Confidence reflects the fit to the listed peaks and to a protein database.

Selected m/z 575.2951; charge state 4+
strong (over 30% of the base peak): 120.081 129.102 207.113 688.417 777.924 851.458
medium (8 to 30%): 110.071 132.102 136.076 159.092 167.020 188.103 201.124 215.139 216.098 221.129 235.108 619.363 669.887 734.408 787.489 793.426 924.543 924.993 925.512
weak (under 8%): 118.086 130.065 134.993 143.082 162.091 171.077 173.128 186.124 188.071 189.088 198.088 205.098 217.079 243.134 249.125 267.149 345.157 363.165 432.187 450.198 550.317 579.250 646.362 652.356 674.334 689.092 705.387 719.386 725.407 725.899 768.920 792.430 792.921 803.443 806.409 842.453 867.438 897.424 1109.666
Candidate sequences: {"SFNTFFSETGAGKHVPRAVFV": 0.99}
Modifications: none
Calculated monoisotopic mass: 2297.1593 Da
Error: -3.5 ppm
Share of listed intensity explained: 66%
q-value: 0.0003
Precursor neutral mass: 2297.151 Da
Matched peaks:
118.086,y1
688.417,y6
787.489,y7
924.543,y8
1109.666,y10
619.363,y12 2+
669.887,y13 2+
734.408,y14 2+
777.924,y15 2+
851.458,y16 2+
924.993,y17 2+
235.108,b2
450.198,b4
725.407,y14-H2O 2+
725.899,y14-NH3 2+
768.920,y15-H2O 2+
842.453,y16-H2O 2+
432.187,b4-H2O
207.113,a2
186.124,internal GK
188.103,internal NT-CO
198.088,internal NT-H2O
216.098,internal NT
221.129,internal TF-CO
249.125,internal TF
345.157,internal FNT-H2O
363.165,internal FNT
110.071,immonium H
120.081,immonium F

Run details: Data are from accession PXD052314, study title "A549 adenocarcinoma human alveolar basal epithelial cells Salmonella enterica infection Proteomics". The study's record names Escherichia coli and Homo sapiens. Sample conditions: strain: A549; material: cells. Measurement was carried out with no protease digestion. Mass spectrometer Orbitrap Exploris 480, fragmentation HCD.